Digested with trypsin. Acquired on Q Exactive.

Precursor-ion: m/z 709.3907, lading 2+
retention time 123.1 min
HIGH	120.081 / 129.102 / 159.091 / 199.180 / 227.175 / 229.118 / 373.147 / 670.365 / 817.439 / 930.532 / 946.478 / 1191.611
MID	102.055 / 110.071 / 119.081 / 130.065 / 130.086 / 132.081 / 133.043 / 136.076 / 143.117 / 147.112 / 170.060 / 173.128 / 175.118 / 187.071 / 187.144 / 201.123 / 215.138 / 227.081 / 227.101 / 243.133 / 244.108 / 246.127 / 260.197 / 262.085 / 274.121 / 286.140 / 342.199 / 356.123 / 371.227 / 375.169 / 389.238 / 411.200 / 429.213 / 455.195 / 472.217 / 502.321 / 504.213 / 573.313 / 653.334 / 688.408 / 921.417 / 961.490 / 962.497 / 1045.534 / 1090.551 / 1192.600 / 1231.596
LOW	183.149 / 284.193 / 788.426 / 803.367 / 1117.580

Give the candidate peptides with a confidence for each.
{"LLTC[Carbamidomethyl]IEWIELK": "very high, 99%"}

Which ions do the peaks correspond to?
102.055 -> imm. E | 129.102 -> y1-H2O | 130.086 -> y1-NH3 | 133.043 -> imm. C(cam) | 147.112 -> y1 | 159.091 -> imm. W | 199.180 -> a2 | 227.175 -> b2 | 260.197 -> y2 | 371.227 -> y3-H2O | 375.169 -> internal LTC[Carbamidomethyl] | 389.238 -> y3 | 411.200 -> internal IEW-H2O | 429.213 -> internal IEW | 502.321 -> y4 | 504.213 -> internal TC[Carbamidomethyl]IE | 688.408 -> y5 | 817.439 -> y6 | 930.532 -> y7 | 1090.551 -> y8 | 1191.611 -> y9
Looks chimeric with: WGEVEFPPPFGR/2 at m/z 709.35, with 175.118 -> y1 | 244.108 -> b2 | 373.147 -> b3 | 472.217 -> b4 | 573.313 -> y5 | 670.365 -> y6 | 946.478 -> y8